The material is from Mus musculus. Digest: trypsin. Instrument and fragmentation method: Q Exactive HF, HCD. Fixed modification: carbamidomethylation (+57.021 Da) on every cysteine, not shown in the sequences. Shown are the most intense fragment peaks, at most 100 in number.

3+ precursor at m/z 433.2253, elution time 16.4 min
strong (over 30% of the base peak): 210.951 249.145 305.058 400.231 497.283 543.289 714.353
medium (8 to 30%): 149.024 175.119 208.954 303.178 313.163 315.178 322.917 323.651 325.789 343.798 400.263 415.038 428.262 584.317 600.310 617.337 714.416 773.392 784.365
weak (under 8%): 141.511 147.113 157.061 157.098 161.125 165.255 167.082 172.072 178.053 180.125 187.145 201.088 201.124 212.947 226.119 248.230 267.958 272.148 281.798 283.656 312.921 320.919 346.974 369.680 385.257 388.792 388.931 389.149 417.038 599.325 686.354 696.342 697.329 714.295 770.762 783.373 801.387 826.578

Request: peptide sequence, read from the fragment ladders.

The precursor ion at m/z 433.2253 carries charge 3+, so its neutral mass is 1296.654 Da.

y ions in order from the C-terminus, measured from water plus a proton (19.018):
y1 175.119: +156.101 = R
y2 303.178: +128.059 = Q
y3 400.231: +97.053 = P
y4 497.283: +97.052 = P
y5 584.317: +87.034 = S
Spacing between the final y ion and MH+: 713.34 = a stretch that the mass alone does not identify

b series from the N-terminal end, starting value H+ (1.007):
b 315.178: +314.171 = possibly K + W
b 428.262: +113.084 = L/I
b 543.289: +115.027 = D
b 600.310: +57.021 = G
b 714.353: +114.043 = N
b 801.387: +87.034 = S

From these steps alone: <314.171>LDGNSPPQR. Any L could be I.

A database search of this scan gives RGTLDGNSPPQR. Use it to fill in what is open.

- RGT: calculated 314.170, observed 314.171
The peptide's calculated mass is 1296.653 Da.

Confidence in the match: very strong
Peaks accounted for: 172.072 -> int(GN), 175.119 -> y1, 226.119 -> int(PQ), 249.145 -> y4(2+), 272.148 -> b5(2+), 283.656 -> y5-18(2+), 303.178 -> y2, 315.178 -> b3, 369.680 -> y7-17(2+), 400.231 -> y3, 428.262 -> b4, 497.283 -> y4, 543.289 -> b5, 584.317 -> y5, 600.310 -> b6, 686.354 -> a7, 696.342 -> b7-18, 697.329 -> b7-17, 714.353 -> b7, 773.392 -> a8, 783.373 -> b8-18, 784.365 -> b8-17, 801.387 -> b8